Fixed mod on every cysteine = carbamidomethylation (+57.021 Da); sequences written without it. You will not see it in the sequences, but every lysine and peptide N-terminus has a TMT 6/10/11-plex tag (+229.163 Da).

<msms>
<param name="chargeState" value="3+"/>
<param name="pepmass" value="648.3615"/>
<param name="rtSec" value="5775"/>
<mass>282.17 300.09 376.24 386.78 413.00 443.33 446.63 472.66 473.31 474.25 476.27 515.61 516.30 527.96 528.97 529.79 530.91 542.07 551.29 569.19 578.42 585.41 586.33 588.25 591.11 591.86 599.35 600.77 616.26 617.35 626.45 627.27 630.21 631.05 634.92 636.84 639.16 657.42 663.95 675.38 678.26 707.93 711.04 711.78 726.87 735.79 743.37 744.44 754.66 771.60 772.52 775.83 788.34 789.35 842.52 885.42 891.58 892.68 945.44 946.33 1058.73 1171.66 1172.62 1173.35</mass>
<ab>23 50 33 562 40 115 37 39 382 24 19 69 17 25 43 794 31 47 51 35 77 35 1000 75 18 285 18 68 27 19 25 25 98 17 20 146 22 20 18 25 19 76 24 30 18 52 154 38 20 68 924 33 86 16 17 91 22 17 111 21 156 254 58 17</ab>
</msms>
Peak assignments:
* 376.24 = y1 +K
* 473.31 = y2 +P
* 588.25 = y3 +D
* 675.38 = y4 +S
* 386.78 = y5++ +P
* 885.42 = y6 +L
* 443.33 = y6++
* 945.44 = b7
* 1058.73 = b8 +I
* 529.79 = b8++
* 1171.66 = b9 +L
* 586.33 = b9++
* 772.52 = y5 or y12++
* 474.25 = y2 iso1
* 946.33 = b7 iso1
* 1172.62 = b9 iso1
Proposed sequence: VAQACADILPSDPK (99%)
Mods: only the fixed ones; Monoisotopic mass: 1942.0599 Da; Mass error: +1.4 ppm; Matched intensity: 68%; Bond coverage: 7 of 13; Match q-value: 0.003; Source protein: CCT-theta (PAPYR_2880, A0ABQ8UNA1); Residues: 171-184; Taxon: Paratrimastix pyriformis

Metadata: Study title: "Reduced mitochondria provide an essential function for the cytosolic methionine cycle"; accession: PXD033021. The sample was prepared from Paratrimastix pyriformis. Recorded for this sample: material: cells; tmt channels: differential centrifugation subcellular fractions (LOPIT). The peptides come from proteins digested with trypsin. Spectra were recorded on Orbitrap Fusion using CID fragmentation. Low-resolution MS/MS; allow 0.5 m/z on fragment masses.